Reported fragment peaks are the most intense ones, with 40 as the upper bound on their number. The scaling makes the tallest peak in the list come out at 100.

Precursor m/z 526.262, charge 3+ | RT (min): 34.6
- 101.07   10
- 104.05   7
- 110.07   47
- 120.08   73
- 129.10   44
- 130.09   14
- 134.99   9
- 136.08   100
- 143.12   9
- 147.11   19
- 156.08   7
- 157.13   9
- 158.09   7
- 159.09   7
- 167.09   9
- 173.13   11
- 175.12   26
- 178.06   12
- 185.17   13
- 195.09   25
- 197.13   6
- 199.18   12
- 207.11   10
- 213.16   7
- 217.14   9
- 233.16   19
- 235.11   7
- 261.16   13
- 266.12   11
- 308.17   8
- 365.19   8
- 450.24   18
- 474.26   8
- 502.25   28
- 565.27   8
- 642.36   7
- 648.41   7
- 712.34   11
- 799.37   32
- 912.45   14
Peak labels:
175.12,y1
450.24,y3
565.27,y4
712.34,y5
799.37,y6
912.45,y7
195.09,b2
266.12,b3
365.19,b4
502.25,b5
158.09,y1-NH3
167.09,a2
474.26,a5
207.11,internal-SF-CO
235.11,internal-SF
308.17,internal-HAV
101.07,imm Q
110.07,imm H
120.08,imm F
136.08,imm Y
Proposed sequence: GHAVHYLSFDQFR
Conf.: 0.99
Elemental formula: C73H101N21O19
Theoretical neutral mass: 1575.7583 Da
Backbone bonds with an ion: 10 of 12
Source protein: Glycylpeptide N-tetradecanoyltransferase (PCOR1329_LOCUS32334, A0ABN9ST24)
Precursor neutral mass: 1575.764 Da
Stretches of unproven order: G1-H2, Q11-F12

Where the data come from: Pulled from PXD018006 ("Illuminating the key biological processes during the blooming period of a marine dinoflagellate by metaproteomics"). The sample was obtained from Prorocentrum donghaiense. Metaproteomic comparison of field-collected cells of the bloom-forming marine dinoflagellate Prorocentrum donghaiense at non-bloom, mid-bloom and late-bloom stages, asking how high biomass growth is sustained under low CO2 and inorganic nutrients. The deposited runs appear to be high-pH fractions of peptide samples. The sample: material: cells (field phytoplankton); setting: coastal sea, dinoflagellate bloom area; extract: tryptic peptides, high-pH reversed-phase fraction. Protease used: trypsin. Spectra from Q Exactive HF, fragmentation method HCD.